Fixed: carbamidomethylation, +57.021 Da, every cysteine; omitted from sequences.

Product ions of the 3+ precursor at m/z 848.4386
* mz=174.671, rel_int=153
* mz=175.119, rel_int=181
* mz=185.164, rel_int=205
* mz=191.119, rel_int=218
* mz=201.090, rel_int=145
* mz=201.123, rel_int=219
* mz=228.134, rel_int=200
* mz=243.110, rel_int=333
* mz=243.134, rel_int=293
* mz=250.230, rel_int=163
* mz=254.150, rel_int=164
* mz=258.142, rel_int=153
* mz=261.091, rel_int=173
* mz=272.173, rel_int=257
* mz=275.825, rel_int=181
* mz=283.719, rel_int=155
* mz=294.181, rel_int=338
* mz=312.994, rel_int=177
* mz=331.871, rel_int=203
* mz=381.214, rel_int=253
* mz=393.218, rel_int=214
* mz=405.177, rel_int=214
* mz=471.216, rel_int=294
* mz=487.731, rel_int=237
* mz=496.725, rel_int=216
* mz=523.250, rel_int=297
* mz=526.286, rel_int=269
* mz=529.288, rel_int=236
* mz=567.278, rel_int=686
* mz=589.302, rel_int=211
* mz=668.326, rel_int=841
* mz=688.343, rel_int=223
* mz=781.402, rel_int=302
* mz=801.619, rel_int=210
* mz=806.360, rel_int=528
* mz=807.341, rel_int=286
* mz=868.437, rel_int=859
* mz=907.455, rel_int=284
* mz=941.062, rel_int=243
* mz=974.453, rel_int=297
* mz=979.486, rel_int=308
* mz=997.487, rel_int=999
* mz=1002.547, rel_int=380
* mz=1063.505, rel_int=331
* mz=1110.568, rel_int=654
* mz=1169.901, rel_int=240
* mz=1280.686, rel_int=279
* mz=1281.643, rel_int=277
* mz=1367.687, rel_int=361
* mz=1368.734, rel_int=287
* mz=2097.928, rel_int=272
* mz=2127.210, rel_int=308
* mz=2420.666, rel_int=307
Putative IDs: {"LDNQVGTYTAISGLLESLTGESFK": 0.99}
Calculated monoisotopic mass: 2542.2803 Da | Error: +5.4 ppm | Explained intensity: 49% | Bonds covered: 12 of 23 | Residues the ladder does not order: L1-Q4, V5-A10, G13-L14, G20-E21, F23-K24
Fragment annotation:
m/z 294.181: y2
m/z 381.214: y3
m/z 567.278: y5
m/z 668.326: y6
m/z 781.402: y7
m/z 868.437: y8
m/z 997.487: y9
m/z 1110.568: y10
m/z 1280.686: y12
m/z 1367.687: y13
m/z 471.216: b4
m/z 1063.505: b10
m/z 979.486: y9-H2O
m/z 974.453: b9-H2O
m/z 201.123: a2
m/z 228.134: int QV
m/z 243.110: int NQ
m/z 243.134: int LE

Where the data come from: The proteins underwent trypsin digestion. Tandem mass spectra were obtained by HCD.